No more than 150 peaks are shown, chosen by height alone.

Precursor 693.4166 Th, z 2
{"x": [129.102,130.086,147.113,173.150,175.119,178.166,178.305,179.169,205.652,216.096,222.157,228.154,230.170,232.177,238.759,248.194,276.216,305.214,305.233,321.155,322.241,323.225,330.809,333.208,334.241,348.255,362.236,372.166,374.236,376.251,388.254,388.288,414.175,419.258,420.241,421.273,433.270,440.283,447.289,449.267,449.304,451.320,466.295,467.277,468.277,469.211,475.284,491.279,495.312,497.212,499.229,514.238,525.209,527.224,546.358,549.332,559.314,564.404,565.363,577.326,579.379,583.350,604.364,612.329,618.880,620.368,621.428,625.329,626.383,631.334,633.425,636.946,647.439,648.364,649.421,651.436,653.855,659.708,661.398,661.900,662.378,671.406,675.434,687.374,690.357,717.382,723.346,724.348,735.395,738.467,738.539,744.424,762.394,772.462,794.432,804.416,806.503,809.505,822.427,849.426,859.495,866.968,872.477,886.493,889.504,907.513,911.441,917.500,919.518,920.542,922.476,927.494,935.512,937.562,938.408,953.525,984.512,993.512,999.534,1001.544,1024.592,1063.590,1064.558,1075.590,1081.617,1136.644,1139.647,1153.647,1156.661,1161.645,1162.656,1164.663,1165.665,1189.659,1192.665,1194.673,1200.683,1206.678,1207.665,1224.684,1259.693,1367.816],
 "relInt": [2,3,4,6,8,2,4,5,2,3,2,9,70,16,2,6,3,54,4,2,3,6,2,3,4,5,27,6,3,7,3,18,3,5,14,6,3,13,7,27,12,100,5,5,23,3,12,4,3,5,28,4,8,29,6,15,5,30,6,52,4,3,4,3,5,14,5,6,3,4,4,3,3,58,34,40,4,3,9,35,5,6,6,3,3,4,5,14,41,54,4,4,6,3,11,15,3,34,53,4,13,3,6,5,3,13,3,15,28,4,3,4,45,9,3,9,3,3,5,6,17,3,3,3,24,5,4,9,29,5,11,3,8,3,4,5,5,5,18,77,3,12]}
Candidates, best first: {"[TMTpro]-GSQASSLK[TMTpro]": "secure"}
Modified residues: a TMTpro tag on the N-terminus and a TMTpro tag on K8 | Theoretical neutral mass: 1384.8171 Da | Precursor mass error: +1.1 ppm | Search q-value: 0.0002 | From protein: Testis-expressed protein 2 (Tex2, Q6ZPJ0) | Residues: 382-389 | Stretches of unproven order: none
Fragment matches: 451.320 y1, 648.364 b4, 738.467 y4, 305.214 cleaved tag, 822.427 b6, 577.326 b3, 935.512 b7, 735.395 b5, 651.436 y3, 809.505 y5, 564.404 y2, 362.236 b1, 449.267 b2, 1024.592 y7, 917.500 b7-H2O, 804.416 b6-H2O, 549.332 a3, 620.368 a4, 907.513 a7, 794.432 a6, 937.562 y6, 421.273 a2, 559.314 b3-H2O, 920.542 y6-NH3, 633.425 y3-H2O, 334.241 a1, 631.334 b4-NH3, 717.382 b5-H2O, 216.096 internal-SQ

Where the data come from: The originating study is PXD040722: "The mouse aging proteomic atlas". The biological source of the sample is Mus musculus. The sample: strain: C57BL/6J; genotype: wild type; mixed in run: ages 6, 15, 24 and 30 months. Protease for the digest: trypsin. The experiment used Orbitrap Fusion Lumos as its mass spectrometer.